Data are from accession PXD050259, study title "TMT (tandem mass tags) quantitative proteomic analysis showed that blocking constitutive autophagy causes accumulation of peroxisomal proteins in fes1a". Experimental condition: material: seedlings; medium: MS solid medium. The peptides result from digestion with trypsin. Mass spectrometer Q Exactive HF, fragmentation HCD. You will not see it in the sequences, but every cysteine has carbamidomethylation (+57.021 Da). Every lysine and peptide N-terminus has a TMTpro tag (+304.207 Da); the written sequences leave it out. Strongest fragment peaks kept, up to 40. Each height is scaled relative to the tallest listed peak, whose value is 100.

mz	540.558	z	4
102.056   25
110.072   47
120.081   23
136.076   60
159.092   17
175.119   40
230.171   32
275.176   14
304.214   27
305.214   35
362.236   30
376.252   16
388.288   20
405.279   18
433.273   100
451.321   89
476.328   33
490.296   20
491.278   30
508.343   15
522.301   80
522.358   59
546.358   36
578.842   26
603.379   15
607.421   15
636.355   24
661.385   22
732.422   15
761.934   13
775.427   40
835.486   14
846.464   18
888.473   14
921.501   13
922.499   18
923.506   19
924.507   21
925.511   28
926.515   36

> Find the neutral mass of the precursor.
The m/z less the proton mass (1.00728), all multiplied by 4, is 2158.203 Da.

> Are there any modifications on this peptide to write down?
None to report.

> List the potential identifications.
GALDGGLDIPHSDKR
Chance of being right: 99%

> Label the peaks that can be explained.
  110.072 H immonium
  175.119 y1
  304.214 y2²⁺
  305.214 tag ion
  362.236 b1
  405.279 a2
  433.273 b2
  522.301 y6²⁺
  546.358 b3
  578.842 y7²⁺
  607.421 y2
  636.355 y8²⁺
  661.385 b4
  775.427 b6